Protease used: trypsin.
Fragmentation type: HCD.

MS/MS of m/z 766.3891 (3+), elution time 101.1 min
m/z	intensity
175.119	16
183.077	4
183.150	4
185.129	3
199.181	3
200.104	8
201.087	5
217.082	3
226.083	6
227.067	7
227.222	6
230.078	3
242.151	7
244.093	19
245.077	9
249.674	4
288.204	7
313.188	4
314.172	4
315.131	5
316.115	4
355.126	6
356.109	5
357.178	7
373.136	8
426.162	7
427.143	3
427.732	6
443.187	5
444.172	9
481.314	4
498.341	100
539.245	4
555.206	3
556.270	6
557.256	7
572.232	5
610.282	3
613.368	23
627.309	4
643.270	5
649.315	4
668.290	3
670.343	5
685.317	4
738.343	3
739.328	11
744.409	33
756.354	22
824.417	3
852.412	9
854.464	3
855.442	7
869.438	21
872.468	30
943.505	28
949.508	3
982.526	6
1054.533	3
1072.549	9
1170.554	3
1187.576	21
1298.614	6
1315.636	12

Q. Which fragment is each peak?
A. 498.341 y4, 744.409 y6, 872.468 y7, 943.505 y8, 613.368 y5, 756.354 b7, 869.438 b8, 1187.576 y10, 244.093 NE internal, 175.119 y1, 1315.636 y11, 739.328 b7-NH3, 245.077 DE internal, 1072.549 y9, 852.412 b8-NH3, 444.172 NEAE internal, 200.104 AQ internal, 373.136 QDE internal, 855.442 y7-NH3, 227.067 DE-H2O internal, 242.151 IQ internal, 357.178 IQD internal, 288.204 y2, 556.270 b5, 982.526 b9, 226.083 NE-H2O internal, 427.732 y7-H2O++, 355.126 QDE-H2O internal, 1298.614 y11-NH3, 315.131 NEA internal, 443.187 AQNE internal, 201.087 EA internal, 249.674 y4++, 314.172 AEL internal, 539.245 b5-NH3, 627.309 b6, 313.188 b3, 481.314 y4-NH3, 649.315 y11-H2O++, 316.115 DEA internal, 183.077 EA-H2O internal, 610.282 b6-NH3, 185.129 b2, 854.464 y7-H2O, 217.082 DE-CO internal, 1054.533 y9-H2O, 1170.554 y10-NH3, 738.343 b7-H2O

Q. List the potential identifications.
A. IAQNEAELIQDEAQMDPILR - firm

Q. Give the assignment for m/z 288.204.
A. mz=288.204; ion=y2; description=the last 2 residues (LR), charge 1+